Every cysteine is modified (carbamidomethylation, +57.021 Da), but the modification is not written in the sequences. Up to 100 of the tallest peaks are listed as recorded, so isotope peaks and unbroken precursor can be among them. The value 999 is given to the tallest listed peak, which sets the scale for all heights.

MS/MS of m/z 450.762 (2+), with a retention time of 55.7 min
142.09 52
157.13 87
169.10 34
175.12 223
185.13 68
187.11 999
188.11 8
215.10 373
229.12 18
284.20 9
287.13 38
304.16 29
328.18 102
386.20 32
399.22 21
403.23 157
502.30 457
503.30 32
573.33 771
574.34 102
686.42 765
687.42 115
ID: DVLAVVER (confidence 99%)
Molecular formula: C39H69N11O13; Theoretical neutral mass: 899.5076 Da; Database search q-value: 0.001; Neutral mass: 899.509 Da; Order not shown by the fragments: D1-V2
Peak identities: 187.11 a2; 573.33 y5; 686.42 y6; 502.30 y4; 215.10 b2; 175.12 y1; 403.23 y3; 687.42 y6 13C; 574.34 y5 13C; 328.18 b3; 157.13 int. LA-CO; 185.13 int. LA; 287.13 y2-NH3; 503.30 y4 13C; 386.20 y3-NH3; 304.16 y2; 399.22 b4; 229.12 int. VE; 284.20 int. VLA; 188.11 a2 13C

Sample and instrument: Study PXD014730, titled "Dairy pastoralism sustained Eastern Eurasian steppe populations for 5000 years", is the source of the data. Ancient dental calculus from individuals at archaeological sites in the Eastern Eurasian steppe was analysed by shotgun proteomics to detect dietary milk proteins. The aim was to date the onset of ruminant and horse dairying across about 5000 years. Sample details: organism: Homo sapiens (ancient); material: dental calculus; extract: demineralized, SP3 protein extraction. Proteolytic enzyme: trypsin. What were the spectra measured on? Q Exactive.